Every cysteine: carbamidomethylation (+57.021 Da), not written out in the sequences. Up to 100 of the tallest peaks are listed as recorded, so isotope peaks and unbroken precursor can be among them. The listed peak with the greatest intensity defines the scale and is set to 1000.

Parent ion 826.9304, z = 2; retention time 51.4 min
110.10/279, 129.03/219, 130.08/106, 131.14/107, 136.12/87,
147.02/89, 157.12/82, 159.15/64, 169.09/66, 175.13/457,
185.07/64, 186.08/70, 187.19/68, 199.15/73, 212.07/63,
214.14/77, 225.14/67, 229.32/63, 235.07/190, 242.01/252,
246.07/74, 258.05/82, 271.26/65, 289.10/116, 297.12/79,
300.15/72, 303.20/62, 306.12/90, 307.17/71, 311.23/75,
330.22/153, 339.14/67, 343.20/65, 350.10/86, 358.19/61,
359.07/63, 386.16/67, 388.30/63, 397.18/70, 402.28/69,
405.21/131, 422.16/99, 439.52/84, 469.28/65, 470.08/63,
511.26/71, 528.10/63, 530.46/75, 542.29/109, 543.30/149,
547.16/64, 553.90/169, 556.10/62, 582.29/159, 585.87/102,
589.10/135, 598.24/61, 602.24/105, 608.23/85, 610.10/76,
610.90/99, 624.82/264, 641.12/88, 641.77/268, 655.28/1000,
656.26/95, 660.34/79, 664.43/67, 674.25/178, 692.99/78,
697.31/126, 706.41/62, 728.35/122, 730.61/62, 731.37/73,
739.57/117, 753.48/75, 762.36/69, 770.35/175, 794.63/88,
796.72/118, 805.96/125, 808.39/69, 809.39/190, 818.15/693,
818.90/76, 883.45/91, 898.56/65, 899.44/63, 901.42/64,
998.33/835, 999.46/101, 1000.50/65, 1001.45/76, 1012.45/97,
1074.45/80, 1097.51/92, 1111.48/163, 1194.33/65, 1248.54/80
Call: LQENRLEDLHVMR, probability 99%
PTMs: none
Elemental formula: C69H117N23O22S
Calculated monoisotopic mass: 1651.8464 Da
Error: -0.1 ppm
Matched intensity: 44%
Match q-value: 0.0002
Protein match: Uncharacterized protein (SPN3US_0179, G5DES2)
Taxon: Salmonella phage
Order taken from the database: L1-Q2, N4-R5, L6-E7
Peak annotations: 110.10 [imm(H)], 157.12 [y1-H2O], 175.13 [y1], 214.14 [a2], 225.14 [b2-NH3], 242.01 [b2], 289.10 [y2-NH3], 306.12 [y2], 343.20 [a3], 405.21 [y3], 542.29 [y4], 641.12 [b5], 641.77 [y10^2], 655.28 [y5], 656.26 [y5+i], 706.41 [y11^2], 770.35 [y6], 818.15 [parent-H2O^2], 883.45 [b7], 998.33 [b8], 999.46 [b8+i], 1012.45 [y8], 1111.48 [b9], 1248.54 [b10]

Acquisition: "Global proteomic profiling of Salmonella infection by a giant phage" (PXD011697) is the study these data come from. The material is from Salmonella phage SPN3US. The sample: material: cells; medium: M9CA medium with glucose. Enzyme: trypsin. Tandem mass spectra were obtained on Orbitrap Fusion Lumos. Low-resolution MS/MS; allow 0.5 m/z on fragment masses.